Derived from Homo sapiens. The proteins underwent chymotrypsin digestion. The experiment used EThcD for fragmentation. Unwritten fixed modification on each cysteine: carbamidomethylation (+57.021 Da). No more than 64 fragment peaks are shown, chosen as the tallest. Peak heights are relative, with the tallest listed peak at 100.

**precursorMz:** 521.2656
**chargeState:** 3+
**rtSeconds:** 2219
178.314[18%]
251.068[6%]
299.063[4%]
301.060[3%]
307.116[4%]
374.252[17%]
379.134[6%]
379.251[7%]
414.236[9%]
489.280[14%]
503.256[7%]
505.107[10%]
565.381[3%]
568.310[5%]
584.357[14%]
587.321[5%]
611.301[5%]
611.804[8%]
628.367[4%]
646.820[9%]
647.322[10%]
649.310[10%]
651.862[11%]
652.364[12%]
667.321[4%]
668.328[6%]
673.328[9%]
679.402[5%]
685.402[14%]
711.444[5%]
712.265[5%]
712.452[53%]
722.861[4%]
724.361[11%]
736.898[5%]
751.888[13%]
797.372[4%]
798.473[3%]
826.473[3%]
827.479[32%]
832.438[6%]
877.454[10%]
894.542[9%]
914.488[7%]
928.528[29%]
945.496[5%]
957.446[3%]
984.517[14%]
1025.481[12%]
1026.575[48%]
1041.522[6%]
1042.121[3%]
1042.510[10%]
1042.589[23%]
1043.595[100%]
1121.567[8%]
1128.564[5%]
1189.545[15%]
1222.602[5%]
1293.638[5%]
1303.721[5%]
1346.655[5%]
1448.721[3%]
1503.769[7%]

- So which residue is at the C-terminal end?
  That is leucine or isoleucine (L/I).

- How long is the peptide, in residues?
  Length: 15 residues.

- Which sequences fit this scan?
  TVRDCKSFPGGAGPL 99%

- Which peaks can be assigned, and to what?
  374.252 is c3, 414.236 is y5, 489.280 is c4, 568.310 is y7, 611.804 is c11++, 647.322 is c12++, 649.310 is c5, 667.321 is b13++, 673.328 is z13++, 722.861 is z14++, 724.361 is c14++, 914.488 is z10, 1189.545 is z12, 1222.602 is c11, 1293.638 is c12, 1346.655 is z13+H

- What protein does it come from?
  Ephrin type-A receptor 1 (EPHA1, P21709), residues 102 to 116.

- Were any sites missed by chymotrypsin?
  Missed cleavages: none.

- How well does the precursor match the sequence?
  The error is +2.0 ppm relative to the theoretical m/z of 521.2646.

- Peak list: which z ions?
  z10, z12, z13 and z14.